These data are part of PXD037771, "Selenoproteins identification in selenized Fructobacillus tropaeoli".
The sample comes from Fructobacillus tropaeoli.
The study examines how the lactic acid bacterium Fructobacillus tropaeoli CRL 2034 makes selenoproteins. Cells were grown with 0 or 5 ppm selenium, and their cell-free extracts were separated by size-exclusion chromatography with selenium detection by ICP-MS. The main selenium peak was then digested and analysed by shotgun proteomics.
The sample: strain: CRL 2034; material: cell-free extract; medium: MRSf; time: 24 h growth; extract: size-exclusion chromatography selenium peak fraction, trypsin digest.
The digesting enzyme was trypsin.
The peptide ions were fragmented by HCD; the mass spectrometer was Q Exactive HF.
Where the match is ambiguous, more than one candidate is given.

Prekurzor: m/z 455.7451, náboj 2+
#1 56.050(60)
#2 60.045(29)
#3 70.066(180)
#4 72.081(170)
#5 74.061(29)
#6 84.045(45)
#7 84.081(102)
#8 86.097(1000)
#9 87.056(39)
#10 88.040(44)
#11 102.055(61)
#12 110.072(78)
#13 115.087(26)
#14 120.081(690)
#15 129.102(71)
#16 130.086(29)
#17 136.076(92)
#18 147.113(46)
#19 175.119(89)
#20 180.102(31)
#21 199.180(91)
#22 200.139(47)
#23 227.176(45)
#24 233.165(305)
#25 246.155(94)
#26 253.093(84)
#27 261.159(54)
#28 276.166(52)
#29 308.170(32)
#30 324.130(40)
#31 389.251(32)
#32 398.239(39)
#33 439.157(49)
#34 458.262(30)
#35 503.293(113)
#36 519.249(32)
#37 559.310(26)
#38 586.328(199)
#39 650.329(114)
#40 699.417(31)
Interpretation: FLM(ox)NLTR
ID confidence: confident, 99%
Close rivals: n/a
Formula: C40H67N11O11S | Monoisotopic mass: 909.4742 Da | Precursor mass error: +1.6 ppm | Intensity explained: 62% | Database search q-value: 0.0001 | Species: Fructobacillus tropaeoli | Measured neutral mass: 909.476 Da
Fragment ions: 74.061 [T immonium] | 86.097 [L/I immonium] | 87.056 [N immonium] | 120.081 [F immonium] | 175.119 [y1] | 233.165 [a2] | 261.159 [b2] | 276.166 [y2] | 389.251 [y3] | 503.293 [y4] | 586.328 [y5-CH4SO] | 650.329 [y5] | 699.417 [y6-CH4SO]